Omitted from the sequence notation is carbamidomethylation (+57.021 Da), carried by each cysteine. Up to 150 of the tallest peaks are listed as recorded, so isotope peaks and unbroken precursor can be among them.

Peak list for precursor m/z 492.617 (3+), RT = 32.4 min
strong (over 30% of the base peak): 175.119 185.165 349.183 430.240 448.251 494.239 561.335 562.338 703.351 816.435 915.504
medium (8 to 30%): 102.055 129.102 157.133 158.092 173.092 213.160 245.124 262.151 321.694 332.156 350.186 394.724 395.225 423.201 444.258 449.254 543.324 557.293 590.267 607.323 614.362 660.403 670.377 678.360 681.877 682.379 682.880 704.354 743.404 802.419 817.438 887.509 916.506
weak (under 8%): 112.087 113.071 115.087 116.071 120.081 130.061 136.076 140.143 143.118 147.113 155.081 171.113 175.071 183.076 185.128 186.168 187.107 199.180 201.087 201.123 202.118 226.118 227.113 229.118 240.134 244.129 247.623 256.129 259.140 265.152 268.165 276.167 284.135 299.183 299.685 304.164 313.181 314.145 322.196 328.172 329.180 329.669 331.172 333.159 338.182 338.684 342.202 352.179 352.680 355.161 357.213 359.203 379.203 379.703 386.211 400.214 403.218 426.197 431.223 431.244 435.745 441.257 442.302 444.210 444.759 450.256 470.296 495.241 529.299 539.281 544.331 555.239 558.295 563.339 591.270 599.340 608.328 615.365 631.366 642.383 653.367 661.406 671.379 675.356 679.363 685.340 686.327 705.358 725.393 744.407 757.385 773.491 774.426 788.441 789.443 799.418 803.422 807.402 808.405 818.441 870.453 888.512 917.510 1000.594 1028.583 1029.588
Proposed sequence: IGNRFDLVLVSSR
ID confidence: 99%
Mods: none | Chemical formula: C65H110N20O19 | Explained intensity: 65% | Bond coverage: 10 of 12 | From protein: DNA-directed RNA polymerase subunit omega (rpoZ, B6EPJ3) | Position in protein: 13-25 | Organism: Aliivibrio salmonicida | Residues the ladder does not order: N3-R4, F5-D6
Fragment ions: 112.087 immonium R-NH3 | 120.081 immonium F | 143.118 a2+ | 158.092 y1-NH3+ | 171.113 b2+ | 175.071 internal SS | 175.119 y1+ | 185.165 internal LV-CO | 186.168 internal LV-CO M+1 | 187.107 internal VS | 201.123 internal DL-CO | 213.160 internal LV | 229.118 internal DL | 245.124 y2-NH3+ | 262.151 y2+ | 328.172 internal GNR | 331.172 y3-H2O+ | 332.156 y3-NH3+ | 333.159 y3-NH3+ M+1 | 349.183 y3+ | 350.186 y3+ M+1 | 352.179 b6++ | 352.680 b6++ M+1 | 430.240 y4-H2O+ | 431.223 y4-NH3+ | 431.244 y4-H2O+ M+1 | 441.257 b4+ | 448.251 y4+ | 449.254 y4+ M+1 | 450.256 y4+ M+2 | 543.324 y5-H2O+ | 544.331 y5-H2O+ M+1 | 561.335 y5+ | 562.338 y5+ M+1 | 563.339 y5+ M+2 | 599.340 b11-NH3++ | 653.367 y11++ | 660.403 y6+ | 661.406 y6+ M+1 | 675.356 a6+ | 681.877 y12++ | 682.379 y12++ M+1 | 682.880 y12++ M+2 | 685.340 b6-H2O+ | 686.327 b6-NH3+ | 703.351 b6+ | 704.354 b6+ M+1 | 705.358 b6+ M+2 | 773.491 y7+ | 788.441 a7+ | 789.443 a7+ M+1 | 816.435 b7+ | 817.438 b7+ M+1 | 818.441 b7+ M+2 | 887.509 a8+ | 888.512 a8+ M+1 | 915.504 b8+ | 916.506 b8+ M+1 | 917.510 b8+ M+2 | 1000.594 a9+ | 1028.583 b9+ | 1029.588 b9+ M+1
Probable second peptide in the scan: AEKDLIEAIAM(ox)TR, 3+, precursor 492.93. Ions: 201.087 b2+ | 276.167 y2+ | 329.180 b3+ | 423.201 y3+ | 444.210 b4+ | 494.239 y4+ | 557.293 b5+ | 607.323 y5+ | 670.377 b6+ | 678.360 y6+ | 799.418 b7+ | 807.402 y7+ | 870.453 b8+

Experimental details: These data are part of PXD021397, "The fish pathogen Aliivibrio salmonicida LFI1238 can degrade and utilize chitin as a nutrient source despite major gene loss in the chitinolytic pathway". The sample analysed here came from Aliivibrio salmonicida LFI1238. The sample: strain: LFI1238; medium: minimal medium with 1% beta-chitin as sole carbon source; time: mid-exponential phase. The peptides come from proteins digested with trypsin. MS/MS on Q Exactive, fragmentation by HCD.